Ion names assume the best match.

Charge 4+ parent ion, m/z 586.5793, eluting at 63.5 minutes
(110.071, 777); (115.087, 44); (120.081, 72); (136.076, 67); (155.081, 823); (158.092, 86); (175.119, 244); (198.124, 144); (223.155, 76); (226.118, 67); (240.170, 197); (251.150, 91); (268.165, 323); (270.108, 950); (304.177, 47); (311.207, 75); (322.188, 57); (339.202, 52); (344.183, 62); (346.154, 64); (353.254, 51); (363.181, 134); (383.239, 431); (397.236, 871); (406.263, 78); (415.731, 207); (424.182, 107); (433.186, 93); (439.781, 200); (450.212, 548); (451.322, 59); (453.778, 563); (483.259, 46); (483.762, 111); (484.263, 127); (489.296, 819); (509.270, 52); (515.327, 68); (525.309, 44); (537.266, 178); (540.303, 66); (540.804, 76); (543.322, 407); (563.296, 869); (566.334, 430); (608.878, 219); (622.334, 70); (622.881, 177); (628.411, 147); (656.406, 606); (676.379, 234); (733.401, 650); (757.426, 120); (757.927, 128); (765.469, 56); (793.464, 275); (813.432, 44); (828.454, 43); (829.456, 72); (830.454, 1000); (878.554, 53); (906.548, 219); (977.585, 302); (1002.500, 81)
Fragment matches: 175.119 [y_1 +R], 363.181 [y_3 +GM], 450.212 [y_4 +S], 563.296 [y_5 +I], 676.379 [y_6 +I], 733.401 [y_7 +G], 830.454 [y_8 +P], 415.731 [y_8^2+], 1002.500 [y_10 +GD], 406.263 [b_1 +(tmtpro)-T], 543.322 [b_2 +H], 656.406 [b_3 +I], 793.464 [b_4 +H], 397.236 [b_4^2+], 906.548 [b_5 +L], 453.778 [b_5^2+], 977.585 [b_6 +A], 489.296 [b_6^2+], 566.334 [b_8^2+ +PG], 622.881 [b_9^2+ +L], 757.426 [b_12^2+ +PGD], 158.092 [y_1-17], 346.154 [y_3-17], 433.186 [y_4-17], 813.432 [y_8-17], 525.309 [b_2-18], 515.327 [a_2], 628.411 [a_3], 765.469 [a_4], 878.554 [a_5], 155.081 [internal PG], 223.155 [internal HI-28], 226.118 [internal APG], 251.150 [internal HI], 268.165 [internal PGL], 270.108 [internal PGD], 322.188 [internal HLA], 339.202 [internal LAPG], 424.182 [internal PGDPG], 537.266 [internal PGLPGD], 110.071 [imm. H], 757.927 [b_12^2+ M+1]
Likeliest peptide: (tmtpro)-THIHLAPGLPGDPGIISGMR
Match probability: 99%
Modified residues: a TMTpro tag on the N-terminus
Elemental formula: C98[13C]7H172N28[15N]2O28S
Monoisotopic mass: 2342.2854 Da
Error: +1.2 ppm
Explained intensity: 85%
Bond coverage: 16 of 19
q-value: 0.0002
Organism: Homo sapiens
Stretches of unproven order: P7-G8, G11-D12, G18-M19

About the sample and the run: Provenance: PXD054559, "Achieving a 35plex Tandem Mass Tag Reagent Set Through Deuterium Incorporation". Source organism: Homo sapiens. Sample details: material: cells. Protease for the digest: trypsin. Fragmentation technique: HCD.